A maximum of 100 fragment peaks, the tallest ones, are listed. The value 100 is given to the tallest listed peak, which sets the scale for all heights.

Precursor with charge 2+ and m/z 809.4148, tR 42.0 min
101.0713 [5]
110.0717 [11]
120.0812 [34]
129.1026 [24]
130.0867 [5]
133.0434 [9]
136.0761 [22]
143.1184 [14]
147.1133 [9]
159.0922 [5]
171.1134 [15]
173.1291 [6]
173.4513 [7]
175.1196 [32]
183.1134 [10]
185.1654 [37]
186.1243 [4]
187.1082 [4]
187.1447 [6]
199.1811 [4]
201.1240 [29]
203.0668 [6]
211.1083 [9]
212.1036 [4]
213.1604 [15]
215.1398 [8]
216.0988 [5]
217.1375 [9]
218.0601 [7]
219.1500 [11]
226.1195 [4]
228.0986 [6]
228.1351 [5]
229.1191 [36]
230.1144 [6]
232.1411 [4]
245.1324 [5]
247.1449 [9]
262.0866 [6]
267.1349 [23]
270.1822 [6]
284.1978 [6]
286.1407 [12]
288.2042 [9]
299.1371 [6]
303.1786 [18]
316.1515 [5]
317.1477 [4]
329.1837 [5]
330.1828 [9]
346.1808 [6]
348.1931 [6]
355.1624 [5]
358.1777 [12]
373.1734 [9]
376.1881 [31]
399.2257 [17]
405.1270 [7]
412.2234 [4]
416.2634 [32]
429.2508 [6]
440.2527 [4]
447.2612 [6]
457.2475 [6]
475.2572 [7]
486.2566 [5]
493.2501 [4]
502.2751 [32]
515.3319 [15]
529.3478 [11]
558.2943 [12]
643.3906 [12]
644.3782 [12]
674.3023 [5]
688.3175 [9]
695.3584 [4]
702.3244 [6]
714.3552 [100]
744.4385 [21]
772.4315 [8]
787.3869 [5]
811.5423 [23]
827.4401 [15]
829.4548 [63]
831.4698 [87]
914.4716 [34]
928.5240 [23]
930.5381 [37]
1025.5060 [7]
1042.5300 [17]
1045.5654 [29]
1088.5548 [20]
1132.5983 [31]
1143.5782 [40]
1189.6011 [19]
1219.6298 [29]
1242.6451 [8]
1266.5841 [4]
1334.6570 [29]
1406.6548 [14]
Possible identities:
#1 EVFVTQSIPDGGGVGR (99%)
Elemental formula: C70H112N20O24
Monoisotopic mass: 1616.8158 Da
Bonds covered: 10 of 15
Residues whose order the peaks leave open: E1-V2, P9-D10, G11-V14
What each peak is:
- Imm-Q, 101.07
- Imm-F, 120.08
- y1, 175.12
- a2, 201.12
- b2-H2O, 211.11
- b2, 229.12
- y2, 232.14
- int(TQS-H2O), 299.14
- int(TQS), 317.15
- int(VTQ), 329.18
- a3, 348.19
- b3-H2O, 358.18
- b3, 376.19
- a4, 447.26
- b4-H2O, 457.25
- b4, 475.26
- y6, 502.28
- b5-H2O, 558.29
- y14++, 695.36
- y8, 714.36
- y9, 827.44
- y10, 914.47
- y11-NH3, 1025.51
- y11, 1042.53
- y12, 1143.58
- y13, 1242.65
Likely also present: LGIDSSDVSTQVIQR (2+, m/z 809.42): b2 171.11, b3 284.20, y2 303.18, b4 399.23, y3 416.26, b5 486.26, y4 515.33, y5 643.39, b7 688.32, y6 744.44, b8 787.39, y7 831.47, y8 930.54, y9 1045.57, y10 1132.60, y11 1219.63, y12 1334.66

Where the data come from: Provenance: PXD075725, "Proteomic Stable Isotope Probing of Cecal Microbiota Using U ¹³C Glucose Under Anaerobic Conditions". Experimental condition: organism: mouse cecal microbiota; treatment: 100% U-13C glucose labelling; medium: deoxygenated M9 medium with 0.3 g/L sodium thioglycolate; setting: anaerobic incubation. The proteins underwent trypsin digestion. Instrument: Orbitrap Fusion Lumos; fragmentation: HCD.